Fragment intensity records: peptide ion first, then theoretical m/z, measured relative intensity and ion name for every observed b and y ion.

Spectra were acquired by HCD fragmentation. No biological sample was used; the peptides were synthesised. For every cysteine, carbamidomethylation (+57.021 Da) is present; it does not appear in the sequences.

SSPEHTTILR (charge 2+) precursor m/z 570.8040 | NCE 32
175.071	77	b2
175.119	160	y1
288.203	28	y2
370.724	381	y6 2+
401.287	34	y3
435.246	37	y7 2+
483.772	999	y8 2+
502.335	139	y4
527.288	117	y9 2+
603.382	344	y5
740.441	364	y6
869.484	170	y7
966.537	297	y8

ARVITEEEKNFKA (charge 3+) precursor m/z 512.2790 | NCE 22
218.150	203	y2
220.653	21	b4 2+
228.146	67	b2
240.134	51	y4 2+
271.176	173	b5 2+
304.182	256	y5 2+
335.698	138	b6 2+
365.218	93	y3
368.703	840	y6 2+
400.219	239	b7 2+
433.224	562	y7 2+
440.298	458	b4
464.740	112	b8 2+
479.261	233	y4
497.746	119	y8 2+
528.788	105	b9 2+
541.346	428	b5
548.269	90	y9 2+
585.809	235	b10 2+
607.356	168	y5
654.346	68	y11 2+
659.344	999	b11 2+
670.388	665	b6
723.391	365	b12 2+
732.396	83	y12 2+
736.399	168	y6
799.431	497	b7
865.441	82	y7
928.473	166	b8

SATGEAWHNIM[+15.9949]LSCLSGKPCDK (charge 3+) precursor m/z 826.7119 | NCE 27
147.113	366	y1
159.076	320	b2
517.225	142	b6
519.223	705	y4
532.747	223	y9 2+
576.263	224	y10 2+
607.767	508	b11 2+
647.318	152	y5
664.309	308	b12 2+
704.340	496	y6
706.323	411	y12 2+
707.825	244	b13 2+
791.372	999	y7
888.416	652	y15 2+
904.456	412	y8
981.455	415	y16 2+
1016.974	443	y17 2+
1064.486	459	y9
1081.495	213	y18 2+
1110.006	474	y19 2+
1151.518	332	y10
1160.530	534	y20 2+

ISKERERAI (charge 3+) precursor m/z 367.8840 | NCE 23
201.123	12	b2
359.240	8	y3
387.217	15	y6 2+
451.264	142	y7 2+
485.775	19	b8 2+
494.780	999	y8 2+